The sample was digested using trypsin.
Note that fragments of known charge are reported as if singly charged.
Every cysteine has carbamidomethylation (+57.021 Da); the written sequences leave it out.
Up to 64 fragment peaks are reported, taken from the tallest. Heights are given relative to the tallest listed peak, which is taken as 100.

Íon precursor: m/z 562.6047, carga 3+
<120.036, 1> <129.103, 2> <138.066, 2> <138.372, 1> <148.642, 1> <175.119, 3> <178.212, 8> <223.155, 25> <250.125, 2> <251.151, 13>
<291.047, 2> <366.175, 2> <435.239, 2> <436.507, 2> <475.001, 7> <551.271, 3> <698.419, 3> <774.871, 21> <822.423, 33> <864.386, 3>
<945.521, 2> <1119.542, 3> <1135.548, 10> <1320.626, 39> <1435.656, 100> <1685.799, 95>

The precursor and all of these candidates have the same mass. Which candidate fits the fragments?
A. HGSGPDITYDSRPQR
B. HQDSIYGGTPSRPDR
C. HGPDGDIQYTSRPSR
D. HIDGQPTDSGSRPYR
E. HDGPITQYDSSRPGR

D
The counts of b and y ions that match are 2 for A, 2 for B, 2 for C, 10 for D and 2 for E.

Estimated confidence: 0.99
Labelled peaks:
ion	m/z
y1	175.119
a2	223.155
b2	251.151
b3	366.175
y3	435.239
y14^2	774.871
y7	822.423
b8	864.386
y10	1135.548
y12	1320.626
y13	1435.656
precursor	1685.799